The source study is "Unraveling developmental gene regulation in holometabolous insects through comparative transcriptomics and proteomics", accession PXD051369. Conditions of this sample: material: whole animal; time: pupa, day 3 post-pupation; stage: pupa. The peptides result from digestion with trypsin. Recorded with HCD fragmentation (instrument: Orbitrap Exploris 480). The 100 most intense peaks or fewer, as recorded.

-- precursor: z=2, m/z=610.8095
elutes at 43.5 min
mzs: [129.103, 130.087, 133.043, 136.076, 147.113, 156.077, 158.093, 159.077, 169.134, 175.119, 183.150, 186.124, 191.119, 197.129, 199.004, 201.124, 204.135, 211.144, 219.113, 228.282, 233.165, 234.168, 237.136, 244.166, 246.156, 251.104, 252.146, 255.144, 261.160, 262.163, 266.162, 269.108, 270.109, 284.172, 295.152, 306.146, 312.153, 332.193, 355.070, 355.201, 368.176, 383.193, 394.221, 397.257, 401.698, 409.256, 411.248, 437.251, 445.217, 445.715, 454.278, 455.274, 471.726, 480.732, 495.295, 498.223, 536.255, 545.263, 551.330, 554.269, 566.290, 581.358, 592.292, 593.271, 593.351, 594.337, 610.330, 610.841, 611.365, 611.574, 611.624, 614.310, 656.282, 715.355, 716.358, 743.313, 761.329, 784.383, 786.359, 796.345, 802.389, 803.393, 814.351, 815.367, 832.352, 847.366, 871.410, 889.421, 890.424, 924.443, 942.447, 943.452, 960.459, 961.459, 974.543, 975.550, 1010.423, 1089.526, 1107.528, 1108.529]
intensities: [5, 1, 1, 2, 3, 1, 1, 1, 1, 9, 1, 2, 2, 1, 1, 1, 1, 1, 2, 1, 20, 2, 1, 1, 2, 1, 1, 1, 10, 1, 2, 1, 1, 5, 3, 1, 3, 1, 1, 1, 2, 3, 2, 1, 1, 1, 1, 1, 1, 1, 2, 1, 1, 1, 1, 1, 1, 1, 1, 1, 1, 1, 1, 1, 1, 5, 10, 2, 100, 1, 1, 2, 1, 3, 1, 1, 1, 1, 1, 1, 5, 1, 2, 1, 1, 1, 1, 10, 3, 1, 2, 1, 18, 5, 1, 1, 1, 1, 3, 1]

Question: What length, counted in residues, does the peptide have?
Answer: The peptide is 11 residues long.

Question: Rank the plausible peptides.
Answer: LFASSTC(+57.02)GLHK (99%)

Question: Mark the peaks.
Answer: a2 (233.165), y9 (960.459), b2 (261.160), y8 (889.421), y9 iso1 (961.459), y2 (284.172), y7 (802.389), y1-H2O (129.103), y1 (147.113), y10 (1107.528), y8 iso1 (890.424), y6 (715.355), y9-H2O (942.447), y5 (614.310), y2-H2O (266.162), FA-CO internal (191.119), FA internal (219.113), y4 (454.278), a2 iso1 (234.168), y1-NH3 (130.087), y4-NH3 (437.251), y7 iso1 (803.393), y9++ (480.732), y9-H2O iso1 (943.452), y10 iso1 (1108.529), y8++ (445.217), y10++ (554.269), y8-H2O (871.410), y10-H2O++ (545.263), AS internal (159.077), b2 iso1 (262.163), y7++ (401.698), y7-H2O (784.383), y9-H2O++ (471.726), y6 iso1 (716.358), y10-H2O (1089.526), FAS internal (306.146), y3 (397.257), y8++ iso1 (445.715), imm. C(cam) (133.043)

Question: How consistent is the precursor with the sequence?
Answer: Error in ppm: +2.0 (calculated m/z 610.8082).

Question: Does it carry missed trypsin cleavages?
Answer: There are none.

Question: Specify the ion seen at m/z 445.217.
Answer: Ion y8++ is the peak at m/z 445.217: the last 8 residues (SSTCGLHK), charge 2+.

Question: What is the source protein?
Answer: Laminin subunit beta-2 (A0A8R1WKK3), residues 58 to 68.